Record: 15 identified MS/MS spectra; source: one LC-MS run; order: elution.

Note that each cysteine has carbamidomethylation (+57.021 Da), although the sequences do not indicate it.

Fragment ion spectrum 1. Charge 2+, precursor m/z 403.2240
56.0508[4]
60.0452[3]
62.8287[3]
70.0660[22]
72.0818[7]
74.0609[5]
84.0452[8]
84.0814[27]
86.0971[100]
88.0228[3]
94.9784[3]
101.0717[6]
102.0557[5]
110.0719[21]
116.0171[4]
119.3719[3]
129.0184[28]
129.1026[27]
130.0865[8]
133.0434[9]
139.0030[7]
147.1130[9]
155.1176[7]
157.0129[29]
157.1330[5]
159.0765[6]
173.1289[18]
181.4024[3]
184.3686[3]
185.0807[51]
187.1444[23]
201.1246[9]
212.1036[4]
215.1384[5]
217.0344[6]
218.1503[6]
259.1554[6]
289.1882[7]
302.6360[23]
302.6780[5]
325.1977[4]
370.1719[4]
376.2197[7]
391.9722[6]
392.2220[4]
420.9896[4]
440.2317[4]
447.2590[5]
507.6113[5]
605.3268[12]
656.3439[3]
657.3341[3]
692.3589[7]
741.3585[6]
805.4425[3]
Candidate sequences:
* LSSAASAAK 99%
PTMs: none | Formula: C33H60N10O13 | Matched intensity: 41% | Protein: Malate dehydrogenase, cytoplasmic (EmuJ_000417100, A0A068Y451) | Measured neutral mass: 804.433 Da | Stretches of unproven order: S3-A4
Annotation:
147.1130,y1
218.1503,y2
289.1882,y3
376.2197,y4
447.2590,y5
605.3268,y7
692.3589,y8
201.1246,b2
129.1026,y1-18
130.0865,y1-17
173.1289,a2
805.4425,precursor
60.0452,imm(S)
84.0814,imm(K-17)
86.0971,imm(L/I)

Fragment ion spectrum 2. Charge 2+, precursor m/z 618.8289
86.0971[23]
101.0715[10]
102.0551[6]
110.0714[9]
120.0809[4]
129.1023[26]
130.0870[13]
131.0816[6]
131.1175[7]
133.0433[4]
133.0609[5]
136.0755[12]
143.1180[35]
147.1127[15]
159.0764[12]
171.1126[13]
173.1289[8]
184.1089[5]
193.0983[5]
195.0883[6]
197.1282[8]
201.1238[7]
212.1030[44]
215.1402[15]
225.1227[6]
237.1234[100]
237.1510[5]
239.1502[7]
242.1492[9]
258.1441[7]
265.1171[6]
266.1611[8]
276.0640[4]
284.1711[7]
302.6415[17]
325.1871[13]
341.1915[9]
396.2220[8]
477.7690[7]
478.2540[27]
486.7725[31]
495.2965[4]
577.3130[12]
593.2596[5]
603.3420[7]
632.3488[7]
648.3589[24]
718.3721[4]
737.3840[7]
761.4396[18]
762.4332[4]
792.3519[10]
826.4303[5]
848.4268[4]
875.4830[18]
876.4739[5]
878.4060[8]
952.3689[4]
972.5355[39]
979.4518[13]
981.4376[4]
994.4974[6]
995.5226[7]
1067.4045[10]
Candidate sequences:
* TYPNLAVHGHK 99%
PTMs: none | Formula: C56H85N17O15 | Matched intensity: 66% | Protein: Expressed conserved protein (EmuJ_000124000, A0A087VZ83) | Measured neutral mass: 1235.643 Da | Stretches of unproven order: T1-Y2
Annotation:
147.1127,y1
284.1711,y2
341.1915,y3
478.2540,y4
577.3130,y5
648.3589,y6
761.4396,y7
875.4830,y8
972.5355,y9
486.7725,y9^2
265.1171,b2
129.1023,y1-18
130.0870,y1-17
266.1611,y2-18
237.1234,a2
143.1180,internal-AV-28
171.1126,internal-AV
184.1089,internal-PN-28
195.0883,internal-HG
212.1030,internal-PN
325.1871,internal-PNL
396.2220,internal-PNLA
632.3488,internal-PNLAVH
86.0971,imm(L/I)
110.0714,imm(H)
136.0755,imm(Y)

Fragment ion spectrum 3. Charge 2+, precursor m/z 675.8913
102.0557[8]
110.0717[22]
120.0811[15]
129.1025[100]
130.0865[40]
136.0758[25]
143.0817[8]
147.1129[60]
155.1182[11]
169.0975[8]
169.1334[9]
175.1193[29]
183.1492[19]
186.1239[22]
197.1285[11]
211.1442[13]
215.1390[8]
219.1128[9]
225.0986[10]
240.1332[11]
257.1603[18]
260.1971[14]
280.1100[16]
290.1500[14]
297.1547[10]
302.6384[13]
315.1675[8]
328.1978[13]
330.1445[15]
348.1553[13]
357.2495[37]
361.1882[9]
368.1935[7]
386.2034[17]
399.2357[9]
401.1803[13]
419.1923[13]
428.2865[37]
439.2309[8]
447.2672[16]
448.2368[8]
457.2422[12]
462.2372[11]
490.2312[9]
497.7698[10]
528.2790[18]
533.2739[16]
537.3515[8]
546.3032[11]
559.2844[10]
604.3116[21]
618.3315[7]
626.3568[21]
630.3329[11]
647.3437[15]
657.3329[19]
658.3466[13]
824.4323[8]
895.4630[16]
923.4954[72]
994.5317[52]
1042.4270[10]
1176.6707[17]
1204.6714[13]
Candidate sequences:
* VPLARPSSDAPLK 99%
PTMs: none | Formula: C60H103N17O18 | Matched intensity: 44% | Protein: Cysteine and histidine rich domain containing protein (EmuJ_001118900, A0A068YMN5) | Measured neutral mass: 1349.768 Da | Stretches of unproven order: L3-R5, P6-D9
Annotation:
147.1129,y1
260.1971,y2
357.2495,y3
428.2865,y4
626.3568,y12^2
197.1285,b2
537.3515,b5
923.4954,b9
994.5317,b10
497.7698,b10^2
1204.6714,b12
129.1025,y1-18
130.0865,y1-17
169.1334,a2
1176.6707,a12

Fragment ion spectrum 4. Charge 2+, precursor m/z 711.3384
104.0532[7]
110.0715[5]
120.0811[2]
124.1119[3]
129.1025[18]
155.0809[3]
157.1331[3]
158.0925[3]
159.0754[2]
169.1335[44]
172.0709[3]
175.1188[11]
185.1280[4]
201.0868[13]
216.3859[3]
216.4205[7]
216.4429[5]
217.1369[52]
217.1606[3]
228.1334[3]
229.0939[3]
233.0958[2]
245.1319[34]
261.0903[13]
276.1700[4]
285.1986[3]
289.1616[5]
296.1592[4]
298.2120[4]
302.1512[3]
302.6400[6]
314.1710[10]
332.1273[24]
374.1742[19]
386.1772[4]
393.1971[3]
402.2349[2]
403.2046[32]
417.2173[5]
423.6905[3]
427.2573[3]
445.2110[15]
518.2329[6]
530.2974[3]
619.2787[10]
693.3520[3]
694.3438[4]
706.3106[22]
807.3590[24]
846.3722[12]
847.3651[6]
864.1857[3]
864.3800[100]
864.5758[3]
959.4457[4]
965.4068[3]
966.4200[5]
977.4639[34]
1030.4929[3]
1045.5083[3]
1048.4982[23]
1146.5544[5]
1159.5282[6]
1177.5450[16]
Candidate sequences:
* LMEALGTSTDNGGR 99%
PTMs: none | Formula: C56H96N18O23S | Matched intensity: 77% | Protein: Niemann Pick C1 protein (EmuJ_001107950, A0A068YFG4) | Measured neutral mass: 1420.662 Da | Stretches of unproven order: L1-M2
Annotation:
175.1188,y1
289.1616,y3
403.2046,y4
518.2329,y5
619.2787,y6
706.3106,y7
807.3590,y8
864.3800,y9
977.4639,y10
1048.4982,y11
1177.5450,y12
245.1319,b2
374.1742,b3
445.2110,b4
158.0925,y1-17
386.1772,y4-17
846.3722,y9-18
423.6905,y9-18^2
959.4457,y10-18
1030.4929,y11-18
1159.5282,y12-18
217.1369,a2
417.2173,a4
157.1331,internal-AL-28
159.0754,internal-GT
172.0709,internal-NG
185.1280,internal-AL
201.0868,internal-EA
229.0939,internal-NGG
233.0958,internal-ME-28
261.0903,internal-ME
296.1592,internal-EAL-18
314.1710,internal-EAL
332.1273,internal-MEA
104.0532,imm(M)

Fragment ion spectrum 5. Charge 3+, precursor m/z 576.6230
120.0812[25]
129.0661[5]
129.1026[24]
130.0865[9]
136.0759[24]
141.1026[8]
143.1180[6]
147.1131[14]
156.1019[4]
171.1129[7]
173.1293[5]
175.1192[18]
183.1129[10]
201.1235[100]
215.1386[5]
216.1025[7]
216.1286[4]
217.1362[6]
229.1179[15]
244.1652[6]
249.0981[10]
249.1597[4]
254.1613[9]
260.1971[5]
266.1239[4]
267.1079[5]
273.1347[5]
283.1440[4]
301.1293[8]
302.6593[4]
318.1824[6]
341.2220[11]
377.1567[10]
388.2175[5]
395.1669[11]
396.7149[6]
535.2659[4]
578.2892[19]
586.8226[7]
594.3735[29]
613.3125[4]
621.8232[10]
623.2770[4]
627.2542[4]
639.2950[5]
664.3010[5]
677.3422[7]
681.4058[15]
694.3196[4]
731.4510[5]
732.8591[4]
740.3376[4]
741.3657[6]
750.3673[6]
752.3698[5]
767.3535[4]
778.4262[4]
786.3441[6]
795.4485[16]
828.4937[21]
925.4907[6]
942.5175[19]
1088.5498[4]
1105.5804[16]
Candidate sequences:
* DLEQHYFNSPRPPK 99%
PTMs: none | Formula: C78H114N22O23 | Matched intensity: 67% | Protein: Oxidation resistance protein 1 (EmuJ_000881900, A0A068YD24) | Measured neutral mass: 1726.847 Da | Stretches of unproven order: D1-L2, E3-Q4, P10-R11
Annotation:
147.1131,y1
244.1652,y2
341.2220,y3
171.1129,y3^2
594.3735,y5
681.4058,y6
795.4485,y7
942.5175,y8
1105.5804,y9
621.8232,y10^2
750.3673,y12^2
229.1179,b2
623.2770,b5
786.3441,b6
694.3196,b11^2
129.1026,y1-18
130.0865,y1-17
778.4262,y7-17
925.4907,y8-17
1088.5498,y9-17
613.3125,y10-17^2
677.3422,y11-17^2
741.3657,y12-18^2
201.1235,a2
254.1613,internal-PR
266.1239,internal-QH
273.1347,internal-HY-28
301.1293,internal-HY
377.1567,internal-EQH-18
395.1669,internal-EQH
120.0812,imm(F)
136.0759,imm(Y)

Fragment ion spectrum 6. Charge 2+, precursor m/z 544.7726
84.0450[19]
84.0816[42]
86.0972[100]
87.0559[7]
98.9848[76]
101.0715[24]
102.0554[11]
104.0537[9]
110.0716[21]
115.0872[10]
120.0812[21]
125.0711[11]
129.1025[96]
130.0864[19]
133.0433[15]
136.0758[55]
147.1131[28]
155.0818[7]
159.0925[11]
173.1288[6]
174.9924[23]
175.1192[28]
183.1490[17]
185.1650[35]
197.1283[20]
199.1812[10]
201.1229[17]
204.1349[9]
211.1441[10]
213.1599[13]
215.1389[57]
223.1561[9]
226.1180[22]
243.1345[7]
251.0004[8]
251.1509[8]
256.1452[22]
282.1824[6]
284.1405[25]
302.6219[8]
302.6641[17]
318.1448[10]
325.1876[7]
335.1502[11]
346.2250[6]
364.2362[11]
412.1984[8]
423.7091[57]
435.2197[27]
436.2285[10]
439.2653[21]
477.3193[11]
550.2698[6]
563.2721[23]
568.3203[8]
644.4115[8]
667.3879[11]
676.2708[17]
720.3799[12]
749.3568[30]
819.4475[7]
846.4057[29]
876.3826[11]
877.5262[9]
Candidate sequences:
* ELPWQGSSGK 99%
PTMs: none | Formula: C48H73N13O16 | Matched intensity: 45% | Protein: Glutamate dehydrogenase (A0A068Y8H1) | Measured neutral mass: 1087.531 Da | Stretches of unproven order: E1-L2, G6-S8
Annotation:
147.1131,y1
204.1349,y2
435.2197,y5
563.2721,y6
749.3568,y7
846.4057,y8
423.7091,y8^2
243.1345,b2
129.1025,y1-18
130.0864,y1-17
102.0554,a1
215.1389,a2
412.1984,internal-PWQ
84.0450,imm(E-18)
84.0816,imm(K-17)
86.0972,imm(L/I)
101.0715,imm(Q)
159.0925,imm(W)

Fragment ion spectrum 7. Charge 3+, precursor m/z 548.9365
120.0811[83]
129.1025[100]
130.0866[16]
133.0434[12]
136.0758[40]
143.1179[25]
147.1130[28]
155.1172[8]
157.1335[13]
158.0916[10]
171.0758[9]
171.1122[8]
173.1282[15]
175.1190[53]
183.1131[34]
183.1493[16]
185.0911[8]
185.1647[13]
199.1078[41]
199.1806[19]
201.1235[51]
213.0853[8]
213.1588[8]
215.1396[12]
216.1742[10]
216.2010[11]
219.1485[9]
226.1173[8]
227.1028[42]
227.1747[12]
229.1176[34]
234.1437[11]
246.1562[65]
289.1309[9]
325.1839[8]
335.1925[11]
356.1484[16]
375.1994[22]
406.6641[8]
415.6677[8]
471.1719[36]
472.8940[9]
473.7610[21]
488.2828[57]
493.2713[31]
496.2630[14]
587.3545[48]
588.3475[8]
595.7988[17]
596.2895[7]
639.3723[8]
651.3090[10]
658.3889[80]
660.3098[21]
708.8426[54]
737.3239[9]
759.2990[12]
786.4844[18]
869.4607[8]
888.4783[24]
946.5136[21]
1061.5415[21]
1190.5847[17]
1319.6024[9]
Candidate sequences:
* IDPEEDCKAVLEAR 99%
PTMs: only the fixed ones | Formula: C68H113N19O26S | Matched intensity: 57% | Protein: Thyroid hormone receptor interactor 10 (EmuJ_000125900, A0A087VYS2) | Measured neutral mass: 1643.788 Da | Stretches of unproven order: I1-D2, P3-E4
Annotation:
175.1190,y1
246.1562,y2
375.1994,y3
488.2828,y4
587.3545,y5
658.3889,y6
786.4844,y7
946.5136,y8
473.7610,y8^2
1061.5415,y9
1190.5847,y10
595.7988,y10^2
708.8426,y12^2
229.1176,b2
158.0916,y1-17
651.3090,y11-18^2
201.1235,a2
143.1179,internal-AV-28
171.1122,internal-AV
185.0911,internal-DP-28
185.1647,internal-VL-28
199.1078,internal-PE-28
213.0853,internal-DP
213.1588,internal-VL
227.1028,internal-PE
289.1309,internal-CK
356.1484,internal-PEE
471.1719,internal-DPEE
759.2990,internal-PEEDCK
133.0434,imm(C(cam))

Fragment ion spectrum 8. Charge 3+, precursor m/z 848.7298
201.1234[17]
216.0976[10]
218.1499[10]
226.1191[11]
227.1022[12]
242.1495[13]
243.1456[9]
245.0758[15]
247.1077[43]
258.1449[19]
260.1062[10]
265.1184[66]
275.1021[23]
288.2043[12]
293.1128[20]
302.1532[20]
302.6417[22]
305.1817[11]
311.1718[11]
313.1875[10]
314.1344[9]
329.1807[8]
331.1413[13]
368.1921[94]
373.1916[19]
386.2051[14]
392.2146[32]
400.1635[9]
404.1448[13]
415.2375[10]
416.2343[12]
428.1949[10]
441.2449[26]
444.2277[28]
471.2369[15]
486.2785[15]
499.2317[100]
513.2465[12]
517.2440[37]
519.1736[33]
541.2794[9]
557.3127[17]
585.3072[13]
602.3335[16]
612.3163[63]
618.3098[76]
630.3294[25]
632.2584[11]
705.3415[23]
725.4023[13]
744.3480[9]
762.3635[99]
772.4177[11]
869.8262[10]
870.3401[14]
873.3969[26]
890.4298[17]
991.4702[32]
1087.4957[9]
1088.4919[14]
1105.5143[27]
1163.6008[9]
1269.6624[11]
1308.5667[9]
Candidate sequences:
* EYEDLANKFESLNTQGSPESSAK 90%
PTMs: none | Formula: C108H166N28O43 | Matched intensity: 42% | Protein: Expressed conserved protein (EmuJ_000234400, A0A087W1Y3) | Measured neutral mass: 2543.168 Da | Stretches of unproven order: E1-Y2, E3-L12, P18-E19, A22-K23
Annotation:
218.1499,y2
305.1817,y3
392.2146,y4
618.3098,y6
705.3415,y7
762.3635,y8
890.4298,y9
991.4702,y10
1105.5143,y11
293.1128,b2
201.1234,y2-17
744.3480,y8-18
873.3969,y9-17
1087.4957,y11-18
1088.4919,y11-17
275.1021,b2-18
404.1448,b3-18
519.1736,b4-18
632.2584,b5-18
1308.5667,b11-18
265.1184,a2
311.1718,internal-LNT-18
314.1344,internal-SPE
329.1807,internal-LNT

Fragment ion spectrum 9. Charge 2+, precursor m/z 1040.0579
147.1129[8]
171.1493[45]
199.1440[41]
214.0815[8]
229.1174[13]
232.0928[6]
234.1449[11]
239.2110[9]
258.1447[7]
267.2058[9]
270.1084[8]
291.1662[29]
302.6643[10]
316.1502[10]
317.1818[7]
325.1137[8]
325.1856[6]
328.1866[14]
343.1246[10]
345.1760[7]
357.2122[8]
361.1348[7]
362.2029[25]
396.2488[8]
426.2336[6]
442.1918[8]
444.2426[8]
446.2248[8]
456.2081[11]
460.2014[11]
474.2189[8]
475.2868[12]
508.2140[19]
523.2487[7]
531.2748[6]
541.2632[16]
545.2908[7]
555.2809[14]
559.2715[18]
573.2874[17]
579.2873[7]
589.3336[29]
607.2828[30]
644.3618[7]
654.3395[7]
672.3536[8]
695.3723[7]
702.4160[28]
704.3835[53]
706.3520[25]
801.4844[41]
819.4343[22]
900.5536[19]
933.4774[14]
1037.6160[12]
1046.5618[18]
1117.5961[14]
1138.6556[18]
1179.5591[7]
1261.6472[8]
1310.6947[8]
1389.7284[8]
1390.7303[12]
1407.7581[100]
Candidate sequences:
* VVESSGLPGDTHVVINLAGSK 99%
PTMs: none | Formula: C90H151N25O31 | Matched intensity: 71% | Protein: Epimerase family protein sdr39u1 (EmuJ_000708500, A0A068Y435) | Measured neutral mass: 2078.101 Da | Stretches of unproven order: S4-G6, G9-D10
Annotation:
147.1129,y1
234.1449,y2
291.1662,y3
362.2029,y4
475.2868,y5
589.3336,y6
702.4160,y7
801.4844,y8
900.5536,y9
1037.6160,y10
1138.6556,y11
1310.6947,y13
1407.7581,y14
704.3835,y14^2
199.1440,b2
328.1866,b3
559.2715,b6
672.3536,b7
1179.5591,b12
345.1760,y4-17
1390.7303,y14-17
695.3723,y14-18^2
541.2632,b6-18
654.3395,b7-18
171.1493,a2
531.2748,a6
644.3618,a7
214.0815,internal-SSG-18
229.1174,internal-VE
232.0928,internal-SSG
258.1447,internal-SGL
270.1084,internal-PGD
316.1502,internal-VES
325.1856,internal-GLPG
361.1348,internal-ESSG
508.2140,internal-PGDTH
607.2828,internal-PGDTHV

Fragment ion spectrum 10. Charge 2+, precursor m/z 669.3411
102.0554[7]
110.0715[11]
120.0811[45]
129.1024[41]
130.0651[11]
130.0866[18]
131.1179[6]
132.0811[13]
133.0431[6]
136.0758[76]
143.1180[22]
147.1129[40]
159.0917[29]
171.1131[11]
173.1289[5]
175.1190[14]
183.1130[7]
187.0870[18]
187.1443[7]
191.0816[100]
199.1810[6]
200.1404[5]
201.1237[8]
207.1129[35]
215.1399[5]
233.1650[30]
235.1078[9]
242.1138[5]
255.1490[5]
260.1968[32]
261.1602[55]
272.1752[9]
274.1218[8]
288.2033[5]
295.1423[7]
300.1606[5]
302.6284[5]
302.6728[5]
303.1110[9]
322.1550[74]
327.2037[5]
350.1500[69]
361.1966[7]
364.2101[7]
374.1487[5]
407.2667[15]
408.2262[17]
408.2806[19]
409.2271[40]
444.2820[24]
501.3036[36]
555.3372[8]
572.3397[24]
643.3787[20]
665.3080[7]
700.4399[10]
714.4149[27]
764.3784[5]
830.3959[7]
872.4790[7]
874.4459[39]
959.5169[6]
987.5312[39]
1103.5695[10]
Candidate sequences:
* YWLCAAAGPSIK picked at isotope +1 90%
PTMs: only the fixed ones | Formula: C62H93N15O16S | Matched intensity: 51% | Measured neutral mass: 1336.668 Da (M+1 peak) | Stretches of unproven order: Y1-W2, P9-S10
Annotation:
147.1129,y1
260.1968,y2
444.2820,y4
501.3036,y5
572.3397,y6
643.3787,y7
714.4149,y8
874.4459,y9
987.5312,y10
350.1500,b2
129.1024,y1-18
130.0866,y1-17
322.1550,a2
173.1289,internal-SI-28
183.1130,internal-SI-18
201.1237,internal-SI
242.1138,internal-GPS
274.1218,internal-LC
303.1110,internal-CAA
374.1487,internal-CAAA
133.0431,imm(C(cam))
136.0758,imm(Y)
159.0917,imm(W)

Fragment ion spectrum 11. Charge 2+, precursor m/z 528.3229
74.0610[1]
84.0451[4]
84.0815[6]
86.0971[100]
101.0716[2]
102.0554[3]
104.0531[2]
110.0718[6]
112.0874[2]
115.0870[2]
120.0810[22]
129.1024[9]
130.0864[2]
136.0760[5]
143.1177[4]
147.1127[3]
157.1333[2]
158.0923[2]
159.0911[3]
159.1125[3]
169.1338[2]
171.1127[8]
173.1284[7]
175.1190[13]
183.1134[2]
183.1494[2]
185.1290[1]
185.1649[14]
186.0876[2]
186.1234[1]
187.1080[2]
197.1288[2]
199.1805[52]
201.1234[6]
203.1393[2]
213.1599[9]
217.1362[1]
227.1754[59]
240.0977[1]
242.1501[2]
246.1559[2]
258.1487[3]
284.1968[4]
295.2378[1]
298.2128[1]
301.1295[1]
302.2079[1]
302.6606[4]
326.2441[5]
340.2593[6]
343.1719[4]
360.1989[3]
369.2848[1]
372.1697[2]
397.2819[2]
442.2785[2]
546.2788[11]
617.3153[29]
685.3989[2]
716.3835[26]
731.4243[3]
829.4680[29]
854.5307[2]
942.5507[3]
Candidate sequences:
* ILLVAWNAR 99%
PTMs: none | Formula: C50H82N14O11 | Matched intensity: 76% | Protein: Thymidylate synthase (EmuJ_000260100, A0A087W269) | Measured neutral mass: 1054.631 Da | Stretches of unproven order: none
Annotation:
175.1190,y1
246.1559,y2
360.1989,y3
546.2788,y4
617.3153,y5
716.3835,y6
829.4680,y7
942.5507,y8
227.1754,b2
340.2593,b3
158.0923,y1-17
343.1719,y3-17
199.1805,a2
143.1177,internal-VA-28
171.1127,internal-VA
185.1649,internal-LV-28
186.0876,internal-NA
213.1599,internal-LV
284.1968,internal-LVA
301.1295,internal-WN
326.2441,internal-LLV
372.1697,internal-AWN
397.2819,internal-LLVA
86.0971,imm(L/I)
112.0874,imm(R-17)
159.0911,imm(W)

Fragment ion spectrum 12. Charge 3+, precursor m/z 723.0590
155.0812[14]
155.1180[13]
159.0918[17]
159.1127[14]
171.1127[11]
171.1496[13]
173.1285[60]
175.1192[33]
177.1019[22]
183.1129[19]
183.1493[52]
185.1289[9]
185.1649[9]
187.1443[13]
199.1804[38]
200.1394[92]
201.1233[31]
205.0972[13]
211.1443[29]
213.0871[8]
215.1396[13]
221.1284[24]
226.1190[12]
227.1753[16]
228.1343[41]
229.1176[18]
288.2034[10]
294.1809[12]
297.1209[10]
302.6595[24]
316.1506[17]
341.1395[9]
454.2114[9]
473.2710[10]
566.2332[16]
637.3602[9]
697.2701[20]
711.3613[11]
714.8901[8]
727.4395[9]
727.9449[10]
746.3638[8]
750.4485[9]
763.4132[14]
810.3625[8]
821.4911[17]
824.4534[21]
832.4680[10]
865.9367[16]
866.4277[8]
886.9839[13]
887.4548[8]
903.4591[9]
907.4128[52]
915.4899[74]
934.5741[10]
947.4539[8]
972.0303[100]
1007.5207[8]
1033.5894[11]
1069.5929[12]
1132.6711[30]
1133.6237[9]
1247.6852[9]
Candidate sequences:
* IIPIPQDKELLPLMSSCGR 90%
PTMs: only the fixed ones | Formula: C95H163N25O28S2 | Matched intensity: 18% | Protein: Williams Beuren syndrome chromosomal region 16 (EmuJ_001099350, A0A068YEP1) | Measured neutral mass: 2166.155 Da | Stretches of unproven order: P3-I4, P5-L11, S15-G18
Annotation:
175.1192,y1
566.2332,y5
697.2701,y6
810.3625,y7
907.4128,y8
454.2114,y8^2
865.9367,y15^2
227.1753,b2
727.4395,b13-17^2
199.1804,a2
727.9449,b13-17^2 13C

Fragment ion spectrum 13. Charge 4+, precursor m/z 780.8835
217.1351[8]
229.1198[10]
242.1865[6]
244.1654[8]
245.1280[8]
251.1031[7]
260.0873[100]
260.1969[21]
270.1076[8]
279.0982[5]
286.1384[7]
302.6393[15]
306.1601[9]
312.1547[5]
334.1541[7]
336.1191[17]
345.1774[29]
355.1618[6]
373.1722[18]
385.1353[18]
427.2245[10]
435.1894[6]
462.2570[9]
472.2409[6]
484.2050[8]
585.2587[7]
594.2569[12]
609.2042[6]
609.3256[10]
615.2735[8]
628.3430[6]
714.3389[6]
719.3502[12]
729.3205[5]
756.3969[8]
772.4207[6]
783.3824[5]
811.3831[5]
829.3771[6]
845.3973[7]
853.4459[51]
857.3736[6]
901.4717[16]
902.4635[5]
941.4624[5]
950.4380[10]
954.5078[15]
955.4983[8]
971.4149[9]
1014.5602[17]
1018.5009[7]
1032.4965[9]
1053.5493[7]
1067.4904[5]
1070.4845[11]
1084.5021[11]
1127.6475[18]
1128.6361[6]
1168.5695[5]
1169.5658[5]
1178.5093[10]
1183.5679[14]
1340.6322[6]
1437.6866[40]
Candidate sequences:
* SGDIVCFGHLNGANLKPGDDVTPFFSDLK 99%
PTMs: only the fixed ones | Formula: C139H210N36O44S | Matched intensity: 57% | Protein: Lysine specific demethylase 5B (EmuJ_000516400, A0A068Y6Q8) | Measured neutral mass: 3119.505 Da | Stretches of unproven order: S1-D3, C6-K16, G18-D20, S26-D27, L28-K29
Annotation:
260.1969,y2
462.2570,y4
609.3256,y5
756.3969,y6
853.4459,y7
427.2245,y7^2
954.5078,y8
1053.5493,y9
1340.6322,y12
1437.6866,y13
719.3502,y13^2
260.0873,b3
373.1722,b4
472.2409,b5
242.1865,y2-18
355.1618,b4-18
345.1774,a4
217.1351,internal-PF-28
229.1198,internal-DI
245.1280,internal-PF
270.1076,internal-PGD
286.1384,internal-GDI
385.1353,internal-PGDD
484.2050,internal-PGDDV
594.2569,internal-PFFSD

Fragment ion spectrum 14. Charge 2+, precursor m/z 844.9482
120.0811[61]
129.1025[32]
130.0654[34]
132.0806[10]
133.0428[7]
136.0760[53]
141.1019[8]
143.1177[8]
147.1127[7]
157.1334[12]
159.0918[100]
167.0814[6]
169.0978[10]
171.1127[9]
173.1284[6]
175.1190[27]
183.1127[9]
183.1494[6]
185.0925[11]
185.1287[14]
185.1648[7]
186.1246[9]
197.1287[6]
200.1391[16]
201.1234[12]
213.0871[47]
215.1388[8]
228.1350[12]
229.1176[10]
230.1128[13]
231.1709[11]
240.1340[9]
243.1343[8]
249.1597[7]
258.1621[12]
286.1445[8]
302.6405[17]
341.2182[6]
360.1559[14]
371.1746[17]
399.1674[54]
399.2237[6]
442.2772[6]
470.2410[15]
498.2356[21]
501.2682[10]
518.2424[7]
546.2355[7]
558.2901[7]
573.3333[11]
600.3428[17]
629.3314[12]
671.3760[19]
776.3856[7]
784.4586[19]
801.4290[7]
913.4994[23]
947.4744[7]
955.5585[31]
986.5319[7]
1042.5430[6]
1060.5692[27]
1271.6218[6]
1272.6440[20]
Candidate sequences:
* LSGKDVAIEFPDWVL 99%
PTMs: none | Formula: C80H121N17O23 | Matched intensity: 44% | Protein: 40S ribosomal protein S7 (EmuJ_000844100, A0A068YER8) | Measured neutral mass: 1687.882 Da | Stretches of unproven order: L1-S2, G3-D5, P11-D12, V14-L15
Annotation:
231.1709,y2
629.3314,y5
201.1234,b2
501.2682,b5
600.3428,b6
671.3760,b7
784.4586,b8
913.4994,b9
1060.5692,b10
1272.6440,b12
183.1127,b2-18
240.1340,b3-18
173.1284,a2
360.1559,internal-FPD
399.1674,internal-PDW
399.2237,internal-DVAI
498.2356,internal-PDWV
546.2355,internal-FPDW
120.0811,imm(F)
159.0918,imm(W)

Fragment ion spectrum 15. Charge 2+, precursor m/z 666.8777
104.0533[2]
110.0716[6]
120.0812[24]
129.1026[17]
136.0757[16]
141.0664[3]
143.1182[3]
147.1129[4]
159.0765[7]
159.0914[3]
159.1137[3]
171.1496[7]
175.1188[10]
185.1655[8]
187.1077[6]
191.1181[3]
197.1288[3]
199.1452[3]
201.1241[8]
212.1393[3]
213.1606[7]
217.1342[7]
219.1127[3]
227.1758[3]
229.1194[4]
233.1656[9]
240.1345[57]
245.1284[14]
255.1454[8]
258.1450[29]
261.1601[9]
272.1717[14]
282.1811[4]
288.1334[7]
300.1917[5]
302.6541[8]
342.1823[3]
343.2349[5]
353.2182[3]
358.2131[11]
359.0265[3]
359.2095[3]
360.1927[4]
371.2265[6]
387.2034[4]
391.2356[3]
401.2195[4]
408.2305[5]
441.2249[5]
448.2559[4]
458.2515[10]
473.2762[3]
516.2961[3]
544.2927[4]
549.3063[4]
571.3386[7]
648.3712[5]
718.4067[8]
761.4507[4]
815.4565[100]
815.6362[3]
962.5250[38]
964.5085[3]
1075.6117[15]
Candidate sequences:
* ASVLFPFIWPR 99%
PTMs: none | Formula: C68H97N15O13 | Matched intensity: 74% | Protein: ATP-binding cassette sub-family B member 6 (EmuJ_000713700, A0A068YBM0) | Measured neutral mass: 1331.741 Da | Stretches of unproven order: A1-S2
Annotation:
175.1188,y1
272.1717,y2
458.2515,y3
571.3386,y4
718.4067,y5
815.4565,y6
408.2305,y6^2
962.5250,y7
1075.6117,y8
159.0765,b2
258.1450,b3
371.2265,b4
255.1454,y2-17
441.2249,y3-17
141.0664,b2-18
240.1345,b3-18
353.2182,b4-18
343.2349,a4
159.1137,internal-SV-28
185.1655,internal-VL-28
187.1077,internal-SV
213.1606,internal-VL
217.1342,internal-FP-28
233.1656,internal-LF-28
245.1284,internal-FP
261.1601,internal-LF
282.1811,internal-SVL-18
300.1917,internal-SVL
358.2131,internal-LFP
544.2927,internal-PFIW
120.0812,imm(F)
159.0914,imm(W)
Probable second peptide in the scan: VVFLKPLASGLLLVTGPFK [z=3] - y1 147.1129, b2 199.1452, y3 391.2356, y4 448.2559, y5 549.3063, y6 648.3712, y7 761.4507

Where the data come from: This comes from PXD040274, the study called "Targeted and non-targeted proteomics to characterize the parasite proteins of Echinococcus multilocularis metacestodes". The biological source of the sample is Echinococcus multilocularis. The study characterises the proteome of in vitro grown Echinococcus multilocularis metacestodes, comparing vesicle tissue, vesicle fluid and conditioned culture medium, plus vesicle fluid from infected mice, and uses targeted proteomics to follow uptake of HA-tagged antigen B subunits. Cleaved with trypsin. Fragmentation was done with HCD.